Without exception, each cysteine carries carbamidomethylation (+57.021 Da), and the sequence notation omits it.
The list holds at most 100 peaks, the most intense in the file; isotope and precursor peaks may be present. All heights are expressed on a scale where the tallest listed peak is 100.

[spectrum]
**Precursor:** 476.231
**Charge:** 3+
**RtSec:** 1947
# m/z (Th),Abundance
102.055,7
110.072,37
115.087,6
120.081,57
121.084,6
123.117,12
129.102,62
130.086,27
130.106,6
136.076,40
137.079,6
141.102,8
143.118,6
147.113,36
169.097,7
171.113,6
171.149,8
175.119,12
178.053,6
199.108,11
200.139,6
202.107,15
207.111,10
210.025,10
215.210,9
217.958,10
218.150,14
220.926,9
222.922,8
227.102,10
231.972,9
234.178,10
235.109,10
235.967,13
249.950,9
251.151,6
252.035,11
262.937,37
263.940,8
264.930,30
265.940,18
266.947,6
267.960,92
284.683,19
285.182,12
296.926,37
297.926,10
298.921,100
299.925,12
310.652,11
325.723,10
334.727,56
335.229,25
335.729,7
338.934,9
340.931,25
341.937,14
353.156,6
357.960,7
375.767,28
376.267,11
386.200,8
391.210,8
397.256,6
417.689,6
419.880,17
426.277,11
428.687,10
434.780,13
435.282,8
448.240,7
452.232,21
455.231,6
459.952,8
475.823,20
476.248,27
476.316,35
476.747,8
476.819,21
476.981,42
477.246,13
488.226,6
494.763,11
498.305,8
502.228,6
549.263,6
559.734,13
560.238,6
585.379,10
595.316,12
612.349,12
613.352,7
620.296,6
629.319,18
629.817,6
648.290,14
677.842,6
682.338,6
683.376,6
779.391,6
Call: AYRPCPSFTEAK
Reliability: almost certain, 99%
Mods: only the fixed ones
Intensity explained: 22%
Backbone bonds with an ion: 8 of 11
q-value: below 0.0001
Source protein: Uncharacterized protein (Esi_0215_0027, D7FRJ4)
Residues: 99-110
Organism: Ectocarpus siliculosus
Neutral mass: 1425.671 Da
Fragment assignments: 129.102 [y1-H2O], 120.081 [imm(F)], 136.076 [imm(Y)], 147.113 [y1], 130.086 [y1-NH3], 218.150 [y2], 648.290 [b5], 595.316 [y5], 207.111 [a2], 235.109 [b2], 391.210 [b3], 448.240 [y4], 102.055 [imm(E)], 779.391 [y7], 200.139 [y2-H2O], 137.079 [imm(Y) 13C], 130.106 [y1-H2O 13C], 121.084 [imm(F) 13C], 620.296 [a5], 682.338 [y6]

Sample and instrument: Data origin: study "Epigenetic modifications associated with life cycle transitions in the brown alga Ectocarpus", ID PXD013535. Sample organism: Ectocarpus siliculosus. Experimental condition: strain: Ec32; material: histones from isolated nuclei; extract: acid-extracted histones, SDS-PAGE gel band, protease digest. The protease here was trypsin. The instrument was Q Exactive HF-X, and the fragmentation method was HCD.